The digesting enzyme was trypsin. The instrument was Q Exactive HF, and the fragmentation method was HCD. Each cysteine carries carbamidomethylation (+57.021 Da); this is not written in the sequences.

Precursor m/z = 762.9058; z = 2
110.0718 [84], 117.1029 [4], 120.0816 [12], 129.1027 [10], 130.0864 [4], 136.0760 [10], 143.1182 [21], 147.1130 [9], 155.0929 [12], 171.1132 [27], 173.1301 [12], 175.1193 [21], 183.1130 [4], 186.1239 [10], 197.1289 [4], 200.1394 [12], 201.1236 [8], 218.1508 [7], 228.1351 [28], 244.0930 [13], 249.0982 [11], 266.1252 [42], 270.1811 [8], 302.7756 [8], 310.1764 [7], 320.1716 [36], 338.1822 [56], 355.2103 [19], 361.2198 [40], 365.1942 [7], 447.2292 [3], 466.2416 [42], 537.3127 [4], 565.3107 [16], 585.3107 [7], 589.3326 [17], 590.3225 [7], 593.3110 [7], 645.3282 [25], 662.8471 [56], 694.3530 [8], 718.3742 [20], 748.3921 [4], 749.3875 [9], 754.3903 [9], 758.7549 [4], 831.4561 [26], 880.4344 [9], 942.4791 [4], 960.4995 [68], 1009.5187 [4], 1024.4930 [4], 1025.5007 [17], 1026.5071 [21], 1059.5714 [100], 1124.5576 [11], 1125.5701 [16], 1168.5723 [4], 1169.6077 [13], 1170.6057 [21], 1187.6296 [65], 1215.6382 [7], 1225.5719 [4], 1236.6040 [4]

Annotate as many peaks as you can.
175.12 (y1), 361.22 (y3), 589.33 (y5), 718.37 (y6), 831.46 (y7), 960.50 (y8), 1059.57 (y9), 1187.63 (y10), 662.85 (y11^2+), 201.12 (b2), 338.18 (b3), 466.24 (b4), 565.31 (b5), 694.35 (b6), 1169.61 (y10-18), 1170.61 (y10-17), 585.31 (y10-18^2+), 183.11 (b2-18), 320.17 (b3-18), 173.13 (a2), 537.31 (a5), 754.39 (precursor-17^2+), 200.14 (internal QV-28), 228.14 (internal QV), 266.13 (internal HQ), 365.19 (internal HQV), 110.07 (H immonium)

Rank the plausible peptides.
SLHQVEIELDSVR (prob. 99%)

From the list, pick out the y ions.
y1, y3, y5, y6, y7, y8, y9, y10 and y11.

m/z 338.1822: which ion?
m/z 338.1822 is b3: the first 3 residues (SLH), charge 1+.